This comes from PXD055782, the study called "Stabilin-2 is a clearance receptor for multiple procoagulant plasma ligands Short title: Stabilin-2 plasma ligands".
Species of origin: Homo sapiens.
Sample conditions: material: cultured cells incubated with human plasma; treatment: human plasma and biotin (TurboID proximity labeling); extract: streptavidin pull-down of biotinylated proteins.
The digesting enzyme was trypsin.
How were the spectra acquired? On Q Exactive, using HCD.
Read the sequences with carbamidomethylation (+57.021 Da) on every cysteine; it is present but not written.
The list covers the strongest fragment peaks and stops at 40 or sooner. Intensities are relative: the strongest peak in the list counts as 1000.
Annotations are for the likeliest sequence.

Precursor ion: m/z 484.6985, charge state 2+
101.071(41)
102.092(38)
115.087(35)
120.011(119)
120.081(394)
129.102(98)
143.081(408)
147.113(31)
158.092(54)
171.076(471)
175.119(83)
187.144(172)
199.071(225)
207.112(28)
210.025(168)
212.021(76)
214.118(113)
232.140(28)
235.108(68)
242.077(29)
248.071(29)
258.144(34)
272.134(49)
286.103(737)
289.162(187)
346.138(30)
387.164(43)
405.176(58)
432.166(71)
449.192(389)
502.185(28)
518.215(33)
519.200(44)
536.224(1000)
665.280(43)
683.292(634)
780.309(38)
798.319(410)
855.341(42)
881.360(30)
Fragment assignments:
  175.119 y1 +R
  232.140 y2 +G
  289.162 y3 +G
  449.192 y4 +C
  536.224 y5 +S
  683.292 y6 +F
  798.319 y7 +D
  855.341 y8 +G
  171.076 b2 +(+26.02)-SG
  286.103 b3 +D
  158.092 y1-NH3
  272.134 y3-NH3
  432.166 y4-NH3
  518.215 y5-H2O
  519.200 y5-NH3
  665.280 y6-H2O
  780.309 y7-H2O
  143.081 a2
  207.112 internal-FS-CO
  235.108 internal-FS
  248.071 internal-SC
  120.081 imm. F
Top candidate: (+26.02)-SGDFSCGGR (good)
Matched intensity: 79%
Backbone bonds with an ion: 8 of 8
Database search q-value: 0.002
Protein match: Low-density lipoprotein receptor (LDLR, P01130)
Location: 70-78
Protein's organism: Homo sapiens
Neutral mass: 967.382 Da